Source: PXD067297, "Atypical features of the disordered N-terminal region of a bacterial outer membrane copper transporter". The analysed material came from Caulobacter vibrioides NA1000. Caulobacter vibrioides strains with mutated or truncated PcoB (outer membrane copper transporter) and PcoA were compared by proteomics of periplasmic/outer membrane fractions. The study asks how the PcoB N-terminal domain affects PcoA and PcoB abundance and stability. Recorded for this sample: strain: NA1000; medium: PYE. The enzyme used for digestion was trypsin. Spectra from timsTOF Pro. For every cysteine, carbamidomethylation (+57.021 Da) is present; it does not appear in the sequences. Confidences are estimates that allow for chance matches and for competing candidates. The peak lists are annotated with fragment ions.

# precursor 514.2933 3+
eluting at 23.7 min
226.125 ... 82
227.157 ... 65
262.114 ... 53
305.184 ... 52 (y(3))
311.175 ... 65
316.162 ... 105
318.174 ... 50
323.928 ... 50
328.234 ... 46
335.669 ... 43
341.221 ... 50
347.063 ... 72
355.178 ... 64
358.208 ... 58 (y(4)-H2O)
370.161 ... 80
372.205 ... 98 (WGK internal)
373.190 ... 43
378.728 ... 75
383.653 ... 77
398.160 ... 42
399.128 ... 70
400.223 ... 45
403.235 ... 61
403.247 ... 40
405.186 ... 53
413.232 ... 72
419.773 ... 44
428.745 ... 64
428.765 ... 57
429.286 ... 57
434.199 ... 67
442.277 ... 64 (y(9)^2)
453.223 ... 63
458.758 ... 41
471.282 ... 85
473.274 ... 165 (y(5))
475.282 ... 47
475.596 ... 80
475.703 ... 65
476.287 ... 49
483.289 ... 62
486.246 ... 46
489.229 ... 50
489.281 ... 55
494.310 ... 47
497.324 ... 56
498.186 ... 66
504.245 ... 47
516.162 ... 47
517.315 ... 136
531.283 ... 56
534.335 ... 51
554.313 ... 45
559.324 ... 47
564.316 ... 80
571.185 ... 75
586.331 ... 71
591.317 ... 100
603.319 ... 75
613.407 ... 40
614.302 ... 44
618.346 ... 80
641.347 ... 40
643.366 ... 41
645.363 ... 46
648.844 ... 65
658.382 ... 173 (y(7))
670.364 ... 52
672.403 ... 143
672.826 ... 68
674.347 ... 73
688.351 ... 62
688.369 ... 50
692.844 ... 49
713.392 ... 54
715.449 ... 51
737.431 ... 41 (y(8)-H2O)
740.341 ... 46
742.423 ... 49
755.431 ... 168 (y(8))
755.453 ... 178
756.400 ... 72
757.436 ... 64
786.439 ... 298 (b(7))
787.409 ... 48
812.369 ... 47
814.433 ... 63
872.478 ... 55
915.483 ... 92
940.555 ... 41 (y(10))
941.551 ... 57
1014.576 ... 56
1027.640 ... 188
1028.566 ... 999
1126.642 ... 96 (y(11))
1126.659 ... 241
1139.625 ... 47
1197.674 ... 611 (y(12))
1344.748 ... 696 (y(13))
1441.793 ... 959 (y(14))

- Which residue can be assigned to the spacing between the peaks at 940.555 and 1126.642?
  The gap equals 186.087 and corresponds to tryptophan (W), which has a residue mass of 186.079.

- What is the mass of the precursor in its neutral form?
  1539.858 Da, i.e. (m/z − 1.00728) × 3.

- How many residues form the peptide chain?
  The peptide is 15 residues long.

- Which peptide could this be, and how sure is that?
  * VPFAWGKPGKPASAK	99%

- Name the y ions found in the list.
  y3, y5, y7, y8, y9, y10, y11, y12, y13 and y14.

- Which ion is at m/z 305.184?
  m/z 305.184 is assigned as y(3), that is, the last 3 residues (SAK), charge 1+.

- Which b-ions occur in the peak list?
  b7.

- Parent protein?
  Periplasmic protein (CCNA_03156, A0A0H3CCI1), residues 144 to 158.